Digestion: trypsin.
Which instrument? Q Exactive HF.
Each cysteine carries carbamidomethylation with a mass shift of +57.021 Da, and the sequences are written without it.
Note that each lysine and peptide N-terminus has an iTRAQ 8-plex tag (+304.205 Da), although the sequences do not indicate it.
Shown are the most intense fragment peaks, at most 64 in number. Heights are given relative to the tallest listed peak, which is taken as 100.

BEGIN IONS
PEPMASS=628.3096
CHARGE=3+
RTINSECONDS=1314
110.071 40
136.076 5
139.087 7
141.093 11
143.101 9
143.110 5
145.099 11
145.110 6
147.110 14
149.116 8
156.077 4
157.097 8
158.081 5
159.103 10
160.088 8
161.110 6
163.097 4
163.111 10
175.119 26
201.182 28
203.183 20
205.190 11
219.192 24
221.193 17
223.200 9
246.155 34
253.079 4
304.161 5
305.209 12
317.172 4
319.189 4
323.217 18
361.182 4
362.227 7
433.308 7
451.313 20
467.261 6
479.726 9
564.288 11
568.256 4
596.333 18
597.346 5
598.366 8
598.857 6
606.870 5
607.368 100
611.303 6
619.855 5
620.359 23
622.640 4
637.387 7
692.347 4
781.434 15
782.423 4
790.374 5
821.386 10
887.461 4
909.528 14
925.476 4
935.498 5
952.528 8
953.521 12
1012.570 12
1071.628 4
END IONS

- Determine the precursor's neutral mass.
  Taking the proton mass 1.00728 off the m/z and then multiplying by 3 gives 1881.907 Da.

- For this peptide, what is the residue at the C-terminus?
  K, lysine.

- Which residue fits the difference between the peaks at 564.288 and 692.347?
  Gap: 128.059 | Match: glutamine (Q) | Residue mass: 128.059

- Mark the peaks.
  451.31,y1
637.39,y2
925.48,y4
362.23,b1
564.29,b3
692.35,b4
821.39,b5
479.73,b6^2
620.36,y2-17
622.64,precursor-17^3
110.07,H immonium
305.21,cleaved tag

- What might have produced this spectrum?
  GSDQEHCQWK [good, 90%]

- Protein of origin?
  MAM and LDL-receptor class A domain-containing protein 1 (C7M84_003985, A0A3R7P772), residues 717 to 726.

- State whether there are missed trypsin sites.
  None were missed.

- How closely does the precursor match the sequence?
  Calculated m/z: 628.3157; error: -9.7 ppm.

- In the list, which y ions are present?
  y1, y2 and y4.